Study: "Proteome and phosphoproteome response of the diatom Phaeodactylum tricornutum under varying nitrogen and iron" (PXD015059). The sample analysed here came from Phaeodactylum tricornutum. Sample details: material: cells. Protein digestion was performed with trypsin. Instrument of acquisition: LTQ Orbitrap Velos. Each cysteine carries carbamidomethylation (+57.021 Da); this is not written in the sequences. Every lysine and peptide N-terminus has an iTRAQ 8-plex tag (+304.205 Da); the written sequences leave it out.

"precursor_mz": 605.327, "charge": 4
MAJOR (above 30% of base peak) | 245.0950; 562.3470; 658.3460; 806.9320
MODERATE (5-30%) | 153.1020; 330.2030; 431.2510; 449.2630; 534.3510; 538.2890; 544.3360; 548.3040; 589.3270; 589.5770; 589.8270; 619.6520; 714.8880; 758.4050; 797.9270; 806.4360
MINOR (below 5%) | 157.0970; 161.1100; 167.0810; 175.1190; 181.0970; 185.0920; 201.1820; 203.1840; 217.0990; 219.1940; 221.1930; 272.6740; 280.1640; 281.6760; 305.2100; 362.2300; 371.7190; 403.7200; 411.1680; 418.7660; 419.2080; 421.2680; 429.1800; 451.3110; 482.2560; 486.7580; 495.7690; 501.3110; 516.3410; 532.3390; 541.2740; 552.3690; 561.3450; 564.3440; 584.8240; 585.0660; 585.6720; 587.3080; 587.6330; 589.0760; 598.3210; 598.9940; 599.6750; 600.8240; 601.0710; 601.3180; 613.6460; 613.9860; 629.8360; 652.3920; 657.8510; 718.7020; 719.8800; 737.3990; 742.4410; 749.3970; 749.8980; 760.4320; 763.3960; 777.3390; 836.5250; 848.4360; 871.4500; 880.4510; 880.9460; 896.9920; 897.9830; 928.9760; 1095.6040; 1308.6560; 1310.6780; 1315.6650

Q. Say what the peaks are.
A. y1 +R = 175.1190 | y4 +KQT = 836.5250 | y4 2+ = 418.7660 | y7 +GSD = 1095.6040 | y7 2+ = 548.3040 | y8 2+ +Y = 629.8360 | y9 2+ +G = 658.3460 | y10 2+ +I = 714.8880 | y11 2+ +S = 758.4050 | y12 2+ +P = 806.9320 | y12 3+ = 538.2890 | y13 2+ +M(ox) = 880.4510 | y13 3+ = 587.3080 | y14 2+ +P = 928.9760 | y14 3+ = 619.6520 | b1 +G = 362.2300 | b2 +S = 449.2630 | b3 +I = 562.3470 | b5 +PM(ox) = 806.4360 | y11-H2O 2+ = 749.3970 | y11-NH3 2+ = 749.8980 | y12-H2O 2+ = 797.9270 | y13-H2O 2+ = 871.4500 | b2-H2O = 431.2510 | b3-H2O = 544.3360 | b5-CH4SO = 742.4410 | a2 = 421.2680 | a3 = 534.3510 | precursor-CH4SO 4+ = 589.3270 | precursor-H2O 4+ = 600.8240 | precursor-NH3 4+ = 601.0710 | PS-CO internal = 157.0970 | PS-H2O internal = 167.0810 | PS internal = 185.0920 | PM(ox)-CO internal = 217.0990 | PM(ox) internal = 245.0950 | PM(ox)PS internal = 429.1800 | cleaved tag = 305.2100 | precursor-CH4SO 4+ iso1 = 589.5770 | precursor-CH4SO 4+ iso2 = 589.8270 | precursor-NH3 4+ iso1 = 601.3180 | y13 2+ iso1 = 880.9460

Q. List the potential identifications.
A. GSIPM(ox)PSIGYGSDKQTR, very high, 99%